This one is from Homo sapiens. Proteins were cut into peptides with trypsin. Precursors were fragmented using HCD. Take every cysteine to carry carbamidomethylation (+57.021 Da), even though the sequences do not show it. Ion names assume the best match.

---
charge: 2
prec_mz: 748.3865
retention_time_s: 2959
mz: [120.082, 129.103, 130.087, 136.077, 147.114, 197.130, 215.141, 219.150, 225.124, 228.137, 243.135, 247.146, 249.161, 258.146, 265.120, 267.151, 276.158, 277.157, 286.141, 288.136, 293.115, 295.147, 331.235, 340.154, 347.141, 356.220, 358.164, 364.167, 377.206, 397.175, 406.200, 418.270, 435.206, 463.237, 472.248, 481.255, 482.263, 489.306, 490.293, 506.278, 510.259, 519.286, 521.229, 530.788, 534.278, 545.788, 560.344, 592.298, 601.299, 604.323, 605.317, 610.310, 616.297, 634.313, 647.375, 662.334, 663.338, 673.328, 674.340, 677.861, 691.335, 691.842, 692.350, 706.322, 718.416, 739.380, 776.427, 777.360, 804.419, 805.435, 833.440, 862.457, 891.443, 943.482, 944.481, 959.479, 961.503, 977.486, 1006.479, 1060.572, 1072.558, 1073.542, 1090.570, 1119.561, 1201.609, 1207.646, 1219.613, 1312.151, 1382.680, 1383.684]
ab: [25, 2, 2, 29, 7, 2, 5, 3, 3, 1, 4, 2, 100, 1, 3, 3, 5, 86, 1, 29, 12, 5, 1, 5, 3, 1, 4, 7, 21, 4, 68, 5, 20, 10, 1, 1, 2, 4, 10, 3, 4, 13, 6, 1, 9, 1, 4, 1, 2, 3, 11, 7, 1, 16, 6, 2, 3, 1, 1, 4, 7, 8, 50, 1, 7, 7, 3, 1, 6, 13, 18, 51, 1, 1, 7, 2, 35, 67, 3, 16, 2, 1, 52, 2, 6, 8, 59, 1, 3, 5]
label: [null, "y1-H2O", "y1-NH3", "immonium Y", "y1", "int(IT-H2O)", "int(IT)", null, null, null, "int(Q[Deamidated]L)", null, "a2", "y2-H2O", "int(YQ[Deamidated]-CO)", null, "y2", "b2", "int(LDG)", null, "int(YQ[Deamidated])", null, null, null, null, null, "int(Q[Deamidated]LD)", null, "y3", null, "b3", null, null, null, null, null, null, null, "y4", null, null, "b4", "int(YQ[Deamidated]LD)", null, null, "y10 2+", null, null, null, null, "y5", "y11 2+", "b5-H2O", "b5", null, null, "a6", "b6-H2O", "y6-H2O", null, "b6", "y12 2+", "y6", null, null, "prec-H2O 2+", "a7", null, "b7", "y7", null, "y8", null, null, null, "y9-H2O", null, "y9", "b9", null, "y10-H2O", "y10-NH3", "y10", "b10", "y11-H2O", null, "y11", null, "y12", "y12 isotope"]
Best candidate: LYQ[Deamidated]LDGLSDITEK 99%
Modifications: deamidation on Q3
Molecular formula: C66H106N14O25
Monoisotopic mass: 1494.7454 Da
Mass error: +8.7 ppm
Share of listed intensity explained: 74%